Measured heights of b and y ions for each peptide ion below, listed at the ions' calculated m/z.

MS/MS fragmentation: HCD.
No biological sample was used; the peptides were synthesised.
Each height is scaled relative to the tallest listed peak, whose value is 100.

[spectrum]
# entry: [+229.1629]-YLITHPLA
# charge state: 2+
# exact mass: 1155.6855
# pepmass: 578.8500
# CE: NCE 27
ProductMz RelativeIntensity ion
203.139 6.0 y(2)
300.192 100.0 y(3)
393.234 5.0 b(1)
429.258 44.0 b(5)^2
437.251 2.0 y(4)
477.784 14.0 b(6)^2
506.318 5.0 b(2)
534.326 54.0 b(7)^2
619.402 9.0 b(3)
720.449 35.0 b(4)
857.508 81.0 b(5)

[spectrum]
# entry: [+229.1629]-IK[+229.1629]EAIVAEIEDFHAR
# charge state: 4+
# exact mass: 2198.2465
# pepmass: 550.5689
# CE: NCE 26
ProductMz RelativeIntensity ion
175.119 2.0 y(1)
192.111 2.0 y(3)^2
246.156 4.0 y(2)
265.645 9.0 y(4)^2
323.159 6.0 y(5)^2
383.215 9.0 y(3)
387.680 8.0 y(6)^2
415.281 2.0 b(3)^2
444.222 13.0 y(7)^2
450.800 7.0 b(4)^2
507.342 26.0 b(5)^2
508.743 3.0 y(8)^2
530.283 11.0 y(4)
544.262 3.0 y(9)^2
556.876 38.0 b(6)^2
592.394 35.0 b(7)^2
593.796 1.0 y(10)^2
645.310 24.0 y(5)
652.040 4.0 b(13)^3
656.916 100.0 b(8)^2
675.719 2.0 b(14)^3
713.458 15.0 b(9)^2
774.353 34.0 y(6)
777.979 6.0 b(10)^2
835.492 16.0 b(11)^2
887.437 10.0 y(7)
909.027 2.0 b(12)^2
1016.480 4.0 y(8)
1087.517 3.0 y(9)

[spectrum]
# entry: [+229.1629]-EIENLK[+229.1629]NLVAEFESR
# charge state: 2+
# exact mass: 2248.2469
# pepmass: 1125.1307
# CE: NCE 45
ProductMz RelativeIntensity ion
175.119 33.0 y(1)
262.151 59.0 y(2)
359.213 100.0 b(1)
391.194 5.0 y(3)
472.297 38.0 b(2)
538.262 28.0 y(4)
601.339 49.0 b(3)
650.387 21.0 b(7)^2
667.305 6.0 y(5)
706.929 10.0 b(8)^2
715.382 57.0 b(4)
738.342 14.0 y(6)
756.464 6.0 b(9)^2
791.982 2.0 b(10)^2
828.466 29.0 b(5)
837.410 9.0 y(7)
856.503 2.0 b(11)^2
950.494 9.0 y(8)
1064.537 8.0 y(9)
1185.724 5.0 b(6)
1299.767 8.0 b(7)
1412.851 2.0 b(8)
1421.795 3.0 y(10)
1534.879 2.0 y(11)

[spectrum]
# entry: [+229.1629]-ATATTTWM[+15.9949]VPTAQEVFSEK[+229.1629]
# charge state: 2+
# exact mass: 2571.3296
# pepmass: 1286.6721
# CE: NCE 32
ProductMz RelativeIntensity ion
301.207 22.8 b(1)
376.276 52.6 y(1)
402.255 26.3 b(2)
473.292 31.6 b(3)
505.318 19.3 y(2)
574.340 49.1 b(4)
592.350 50.9 y(3)
675.387 43.8 b(5)
732.401 8.8 y(11)^2
739.419 52.6 y(4)
776.435 54.4 b(6)
838.487 24.6 y(5)
962.514 35.1 b(7)
967.530 19.3 y(6)
1095.588 17.5 y(7)
1109.550 38.6 b(8)
1166.625 12.3 y(8)
1208.618 54.4 b(9)
1364.726 100.0 y(10)
1463.794 8.8 y(11)

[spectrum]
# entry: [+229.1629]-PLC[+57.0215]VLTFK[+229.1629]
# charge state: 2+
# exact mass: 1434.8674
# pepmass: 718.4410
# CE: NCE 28
ProductMz RelativeIntensity ion
327.223 5.0 b(1)
376.276 76.0 y(1)
440.307 65.0 b(2)
523.344 58.0 y(2)
600.338 79.0 b(3)
624.392 88.0 y(3)
699.406 82.0 b(4)
737.476 100.0 y(4)
812.490 82.0 b(5)
836.544 52.0 y(5)
913.538 57.0 b(6)
996.575 78.0 y(6)
1060.606 20.0 b(7)
1109.659 31.0 y(7)

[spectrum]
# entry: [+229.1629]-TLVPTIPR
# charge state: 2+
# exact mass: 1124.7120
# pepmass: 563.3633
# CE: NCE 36
ProductMz RelativeIntensity ion
175.119 23.0 y(1)
272.172 29.0 y(2)
331.218 27.0 b(1)
385.256 5.0 y(3)
444.302 45.0 b(2)
486.303 2.0 y(4)
543.370 100.0 b(3)
583.356 55.0 y(5)
640.423 1.0 b(4)
682.425 17.0 y(6)
741.471 47.0 b(5)
795.509 27.0 y(7)
854.555 20.0 b(6)

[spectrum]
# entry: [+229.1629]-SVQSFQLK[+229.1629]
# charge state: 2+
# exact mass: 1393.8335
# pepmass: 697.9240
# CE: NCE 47
ProductMz RelativeIntensity ion
317.202 100.0 b(1)
376.276 45.0 y(1)
416.271 47.0 b(2)
489.360 24.0 y(2)
544.329 44.0 b(3)
617.418 7.0 y(3)
631.361 28.0 b(4)
764.487 4.0 y(4)
778.430 11.0 b(5)
851.519 5.0 y(5)
906.488 9.0 b(6)
979.577 1.0 y(6)
1019.572 1.0 b(7)

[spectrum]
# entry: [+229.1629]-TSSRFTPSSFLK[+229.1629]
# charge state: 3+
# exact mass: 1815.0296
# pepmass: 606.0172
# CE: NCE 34
ProductMz RelativeIntensity ion
331.195 35.7 b(4)^2
376.276 100.0 y(1)
418.250 14.3 b(2)
454.276 14.3 y(6)^2
455.253 14.3 b(6)^2
489.360 71.4 y(2)
505.282 14.3 b(3)
547.296 7.1 b(8)^2
590.812 14.3 b(9)^2
636.428 42.8 y(3)
664.346 28.6 b(10)^2
720.888 21.4 b(11)^2
723.460 42.8 y(4)
743.417 14.3 y(11)^2
808.451 28.6 b(5)
810.492 35.7 y(5)
907.545 85.7 y(6)
1008.593 7.1 y(7)
1155.661 7.1 y(8)
1327.684 7.1 b(10)

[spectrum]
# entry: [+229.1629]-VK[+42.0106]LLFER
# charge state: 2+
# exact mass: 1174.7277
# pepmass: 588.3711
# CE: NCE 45
ProductMz RelativeIntensity ion
175.119 99.0 y(1)
304.162 7.0 y(2)
329.239 32.0 b(1)
451.230 9.0 y(3)
499.344 100.0 b(2)
564.314 11.0 y(4)
612.428 90.0 b(3)
677.398 10.0 y(5)
725.512 43.0 b(4)
847.504 17.0 y(6)
872.581 6.0 b(5)

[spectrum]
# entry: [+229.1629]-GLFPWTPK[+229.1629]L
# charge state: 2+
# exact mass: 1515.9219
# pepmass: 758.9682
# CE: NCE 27
ProductMz RelativeIntensity ion
287.192 8.0 b(1)
400.276 41.0 b(2)
485.800 3.0 y(6)^2
489.360 1.0 y(2)
547.344 100.0 b(3)
559.334 5.0 y(7)^2
586.413 53.0 y(3)
644.397 3.0 b(4)
687.460 15.0 y(4)
693.421 26.0 b(8)^2
830.476 8.0 b(5)
873.540 4.0 y(5)
931.524 21.0 b(6)
970.592 51.0 y(6)
1117.661 13.0 y(7)
1230.745 2.0 y(8)

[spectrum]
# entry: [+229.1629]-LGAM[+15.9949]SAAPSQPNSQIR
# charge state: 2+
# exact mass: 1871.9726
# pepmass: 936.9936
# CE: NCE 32
ProductMz RelativeIntensity ion
175.119 28.6 y(1)
343.254 47.6 b(1)
400.276 23.8 b(2)
471.313 33.3 b(3)
503.294 4.8 y(4)
618.348 14.3 b(4)
705.380 9.5 b(5)
714.389 38.1 y(6)
776.417 19.0 b(6)
842.448 9.5 y(7)
847.455 47.6 b(7)
929.480 38.1 y(8)
1026.533 100.0 y(9)
1097.570 38.1 y(10)
1159.598 19.0 b(10)
1168.607 28.6 y(11)
1255.639 33.3 y(12)
1256.651 14.3 b(11)
1402.674 4.8 y(13)
1530.733 14.3 y(15)